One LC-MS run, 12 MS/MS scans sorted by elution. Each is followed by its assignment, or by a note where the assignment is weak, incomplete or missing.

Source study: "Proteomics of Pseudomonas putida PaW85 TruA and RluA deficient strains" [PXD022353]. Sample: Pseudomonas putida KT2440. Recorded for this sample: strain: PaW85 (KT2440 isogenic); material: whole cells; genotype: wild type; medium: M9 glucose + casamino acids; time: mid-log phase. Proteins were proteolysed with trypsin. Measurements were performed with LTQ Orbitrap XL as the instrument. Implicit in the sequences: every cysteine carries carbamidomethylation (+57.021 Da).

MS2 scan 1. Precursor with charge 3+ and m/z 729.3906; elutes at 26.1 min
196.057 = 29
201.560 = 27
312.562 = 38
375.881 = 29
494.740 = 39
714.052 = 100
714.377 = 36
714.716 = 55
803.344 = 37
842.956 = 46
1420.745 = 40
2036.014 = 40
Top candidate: unassigned

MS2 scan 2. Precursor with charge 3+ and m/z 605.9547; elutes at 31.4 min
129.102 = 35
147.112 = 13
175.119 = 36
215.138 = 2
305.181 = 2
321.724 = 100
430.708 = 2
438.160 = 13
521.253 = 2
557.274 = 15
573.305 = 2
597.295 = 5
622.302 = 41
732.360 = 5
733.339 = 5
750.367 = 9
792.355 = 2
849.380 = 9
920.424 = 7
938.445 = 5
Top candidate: ELSNHSAAGAQQTSEASK (confidence 90%)
Monoisotopic mass: 1814.8395 Da
Precursor error: +1.5 ppm
Matched peaks: y(6) = 622.302 | y(1)-H2O = 129.102 | y(1) = 147.112 | b(9)-H2O = 849.380 | y(7) = 750.367 | b(10)-H2O = 920.424 | b(10) = 938.445 | y(7)-H2O = 732.360 | y(7)-NH3 = 733.339 | y(5) = 521.253 | a(2) = 215.138 | y(8)-H2O²⁺ = 430.708 | y(3) = 305.181 | b(8)-H2O = 792.355

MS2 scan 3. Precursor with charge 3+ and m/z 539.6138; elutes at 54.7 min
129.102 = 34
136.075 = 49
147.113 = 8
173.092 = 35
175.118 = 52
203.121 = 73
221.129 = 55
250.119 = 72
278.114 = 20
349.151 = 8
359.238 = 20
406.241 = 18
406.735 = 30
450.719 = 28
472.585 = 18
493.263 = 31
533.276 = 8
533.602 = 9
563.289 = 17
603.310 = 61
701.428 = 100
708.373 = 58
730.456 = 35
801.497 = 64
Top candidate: none found

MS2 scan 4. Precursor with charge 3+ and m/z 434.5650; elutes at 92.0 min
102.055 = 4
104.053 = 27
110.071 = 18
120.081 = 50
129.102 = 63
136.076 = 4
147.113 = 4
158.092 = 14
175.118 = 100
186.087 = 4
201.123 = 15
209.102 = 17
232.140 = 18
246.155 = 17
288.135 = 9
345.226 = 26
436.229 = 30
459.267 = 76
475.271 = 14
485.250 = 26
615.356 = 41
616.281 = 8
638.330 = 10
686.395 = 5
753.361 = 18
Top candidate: HAIYMAGVANVR (confidence 95%)
Monoisotopic mass: 1300.6710 Da
Precursor error: +1.6 ppm
Matched peaks: y(1) = 175.118 | y(4) = 459.267 | y(6) = 615.356 | imm(M) = 104.053 | b(4) = 485.250 | imm(H) = 110.071 | b(2) = 209.102 | y(1)-NH3 = 158.092 | y(7) = 686.395 | imm(Y) = 136.076 | int(AN) = 186.087

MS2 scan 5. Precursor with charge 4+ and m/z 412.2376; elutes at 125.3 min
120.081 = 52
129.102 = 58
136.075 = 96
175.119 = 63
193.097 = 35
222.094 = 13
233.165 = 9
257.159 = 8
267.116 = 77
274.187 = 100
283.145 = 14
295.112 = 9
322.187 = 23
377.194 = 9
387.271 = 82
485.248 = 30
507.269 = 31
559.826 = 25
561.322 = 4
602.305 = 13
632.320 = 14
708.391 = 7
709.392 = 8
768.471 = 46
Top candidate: no reliable match

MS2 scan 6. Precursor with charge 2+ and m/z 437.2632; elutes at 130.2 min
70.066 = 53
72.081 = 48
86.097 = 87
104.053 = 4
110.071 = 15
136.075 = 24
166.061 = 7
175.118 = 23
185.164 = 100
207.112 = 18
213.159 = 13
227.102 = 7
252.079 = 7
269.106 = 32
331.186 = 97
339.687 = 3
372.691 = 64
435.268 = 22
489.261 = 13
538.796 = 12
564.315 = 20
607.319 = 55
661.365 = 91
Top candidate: VIPEFIR (confidence 75%)
Matched peaks: a(2) = 185.164 | y(5)²⁺ = 331.186 | y(5) = 661.365 | imm(L/I) = 86.097 | imm(P) = 70.066 | imm(V) = 72.081 | y(1) = 175.118 | y(3) = 435.268 | y(4) = 564.315 | b(2) = 213.159 | int(PE) = 227.102

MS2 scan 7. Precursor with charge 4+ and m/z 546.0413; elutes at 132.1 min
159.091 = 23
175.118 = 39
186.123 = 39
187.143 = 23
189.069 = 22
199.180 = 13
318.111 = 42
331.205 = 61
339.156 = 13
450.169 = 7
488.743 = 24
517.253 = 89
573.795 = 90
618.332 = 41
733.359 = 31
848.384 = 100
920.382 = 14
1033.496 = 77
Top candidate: not identified

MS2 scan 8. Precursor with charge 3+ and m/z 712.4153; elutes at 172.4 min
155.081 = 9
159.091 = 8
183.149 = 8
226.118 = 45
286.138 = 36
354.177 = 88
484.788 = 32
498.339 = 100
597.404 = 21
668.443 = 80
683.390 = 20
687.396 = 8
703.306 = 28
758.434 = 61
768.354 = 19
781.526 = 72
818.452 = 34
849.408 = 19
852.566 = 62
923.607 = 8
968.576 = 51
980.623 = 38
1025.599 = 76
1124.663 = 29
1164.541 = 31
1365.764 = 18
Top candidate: unidentified
A peptide near this m/z would explain some peaks: DGIEPQQPGSVGPLAQIEAVK (3+, m/z 711.71): b(3) = 286.138 | b(7) = 768.354 | y(9) = 968.576 | y(10) = 1025.599 | y(11) = 1124.663

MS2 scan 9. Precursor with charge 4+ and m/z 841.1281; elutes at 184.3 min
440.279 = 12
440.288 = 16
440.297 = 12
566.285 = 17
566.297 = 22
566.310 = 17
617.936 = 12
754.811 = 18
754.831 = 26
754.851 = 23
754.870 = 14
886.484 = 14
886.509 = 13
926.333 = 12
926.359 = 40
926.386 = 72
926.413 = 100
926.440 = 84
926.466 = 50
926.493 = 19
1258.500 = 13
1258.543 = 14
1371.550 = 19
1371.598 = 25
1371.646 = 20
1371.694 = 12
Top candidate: no confident match

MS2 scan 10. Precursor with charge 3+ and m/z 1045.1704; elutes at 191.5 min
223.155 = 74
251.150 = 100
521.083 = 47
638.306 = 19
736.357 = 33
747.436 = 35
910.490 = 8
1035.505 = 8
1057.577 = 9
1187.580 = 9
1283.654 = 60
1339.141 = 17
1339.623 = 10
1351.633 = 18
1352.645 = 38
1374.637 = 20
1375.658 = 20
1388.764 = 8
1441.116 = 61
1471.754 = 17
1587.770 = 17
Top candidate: no confident match

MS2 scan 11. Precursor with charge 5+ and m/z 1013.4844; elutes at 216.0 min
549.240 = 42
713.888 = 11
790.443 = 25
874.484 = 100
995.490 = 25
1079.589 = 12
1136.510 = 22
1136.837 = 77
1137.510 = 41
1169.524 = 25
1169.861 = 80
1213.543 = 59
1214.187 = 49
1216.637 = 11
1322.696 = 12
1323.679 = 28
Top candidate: no peptide assigned

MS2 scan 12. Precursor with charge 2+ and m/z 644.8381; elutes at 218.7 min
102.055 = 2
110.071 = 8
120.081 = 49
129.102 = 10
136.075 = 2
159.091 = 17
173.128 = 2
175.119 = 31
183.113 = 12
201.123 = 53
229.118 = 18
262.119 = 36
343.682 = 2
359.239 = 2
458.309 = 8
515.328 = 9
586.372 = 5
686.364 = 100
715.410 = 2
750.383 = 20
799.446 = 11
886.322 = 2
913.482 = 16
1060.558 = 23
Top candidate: EVFNLPWLDR (confidence 90%)
Monoisotopic mass: 1287.6612 Da
Precursor error: +0.4 ppm
Matched peaks: y(5) = 686.364 | a(2) = 201.123 | imm(F) = 120.081 | int(FN) = 262.119 | y(1) = 175.119 | y(8) = 1060.558 | b(2) = 229.118 | imm(W) = 159.091 | y(7) = 913.482 | y(6) = 799.446 | a(1) = 102.055 | y(5)²⁺ = 343.682
Probable co-eluting peptide: ISLMTGASLGNDLDKQLTEAGVLAR (4+, m/z 644.10): y(3) = 359.239 | y(4) = 458.309 | y(5) = 515.328 | y(7) = 715.410